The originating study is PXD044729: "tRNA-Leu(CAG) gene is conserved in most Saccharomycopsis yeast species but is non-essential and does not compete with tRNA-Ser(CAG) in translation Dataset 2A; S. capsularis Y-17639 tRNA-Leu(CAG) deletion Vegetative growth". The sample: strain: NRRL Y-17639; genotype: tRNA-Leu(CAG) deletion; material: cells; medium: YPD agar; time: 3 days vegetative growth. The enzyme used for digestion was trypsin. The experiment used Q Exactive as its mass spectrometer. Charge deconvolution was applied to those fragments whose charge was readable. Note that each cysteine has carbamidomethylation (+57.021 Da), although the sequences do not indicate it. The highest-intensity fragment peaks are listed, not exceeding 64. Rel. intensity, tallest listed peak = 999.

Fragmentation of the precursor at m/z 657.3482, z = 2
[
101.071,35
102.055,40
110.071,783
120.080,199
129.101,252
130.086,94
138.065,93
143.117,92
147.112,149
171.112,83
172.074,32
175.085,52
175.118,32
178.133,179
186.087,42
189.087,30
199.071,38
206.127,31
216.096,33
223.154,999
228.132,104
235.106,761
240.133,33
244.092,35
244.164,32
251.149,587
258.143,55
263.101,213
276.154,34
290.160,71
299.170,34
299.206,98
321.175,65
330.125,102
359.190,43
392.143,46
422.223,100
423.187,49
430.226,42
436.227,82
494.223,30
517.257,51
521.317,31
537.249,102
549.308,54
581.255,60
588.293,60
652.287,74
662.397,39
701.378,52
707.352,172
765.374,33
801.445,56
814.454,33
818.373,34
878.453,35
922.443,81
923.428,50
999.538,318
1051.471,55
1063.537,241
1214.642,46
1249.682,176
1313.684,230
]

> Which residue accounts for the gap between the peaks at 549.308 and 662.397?
The peaks are 113.089 apart, matching leucine or isoleucine (L/I) with residue mass 113.084.

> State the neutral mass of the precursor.
1312.682 Da, from (m/z − 1.00728) × 2.

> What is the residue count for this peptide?
It has 12 residues.

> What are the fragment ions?
y1 (147.112), y2 (276.154), y3 (423.187), y4 (494.223), y5 (581.255), y6 (652.287), y7 (765.374), y8 (878.453), y10 (1063.537), b2 (251.149), b4 (436.227), b5 (549.308), b6 (662.397), y1-H2O (129.101), y1-NH3 (130.086), y2-H2O (258.143), y3-CH4SO (359.190), y4-CH4SO (430.226), y5-CH4SO (517.257), y6-CH4SO (588.293), y7-CH4SO (701.378), y10-CH4SO (999.538), b3-H2O (290.160), a2 (223.154), a5 (521.317), precursor (1313.684), int(IG-CO) (143.117), int(IG) (171.112), int(GQ) (186.087), int(IGQ) (299.170), Imm-Q (101.071), Imm-E (102.055), Imm-H (110.071)

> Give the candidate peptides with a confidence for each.
HIGQLLASAM[Oxidation]EK
Certainty: 0.99
Next best: none

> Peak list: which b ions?
b2, b4, b5 and b6.

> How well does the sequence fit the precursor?
We calculate m/z 657.3477, so the error is +0.7 ppm.

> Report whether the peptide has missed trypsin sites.
No site was missed.